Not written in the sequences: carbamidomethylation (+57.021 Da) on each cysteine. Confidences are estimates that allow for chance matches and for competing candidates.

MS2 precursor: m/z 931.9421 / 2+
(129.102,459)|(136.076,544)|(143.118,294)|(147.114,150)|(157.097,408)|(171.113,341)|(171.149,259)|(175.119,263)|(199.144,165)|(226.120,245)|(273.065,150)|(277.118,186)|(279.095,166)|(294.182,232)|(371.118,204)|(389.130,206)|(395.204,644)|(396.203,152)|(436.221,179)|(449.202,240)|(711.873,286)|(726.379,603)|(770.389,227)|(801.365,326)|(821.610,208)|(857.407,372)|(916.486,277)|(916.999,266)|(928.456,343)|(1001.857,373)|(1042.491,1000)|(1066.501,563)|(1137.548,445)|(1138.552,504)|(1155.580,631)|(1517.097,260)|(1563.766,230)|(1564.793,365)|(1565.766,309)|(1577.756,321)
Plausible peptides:
- GVEGSDYINASFIDGYR (prob. 50%)
- GVEGSDYINASFLDGYR (prob. 50%)
Mass alone cannot separate the I and L versions.
Peak identities, taking the likeliest candidate:
129.102 a2
136.076 imm Y
157.097 b2
175.119 y1
389.130 EGSD internal
395.204 y3
449.202 IDGY internal
770.389 y6
857.407 y7
928.456 y8
1042.491 y9
1138.552 y10-NH3
1155.580 y10

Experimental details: The sample was obtained from Mus musculus. Recorded for this sample: material: brain tryptic digest; dose: 100 ng peptide injected. Cleaved with trypsin. Instrument: Q Exactive (fragmentation by HCD).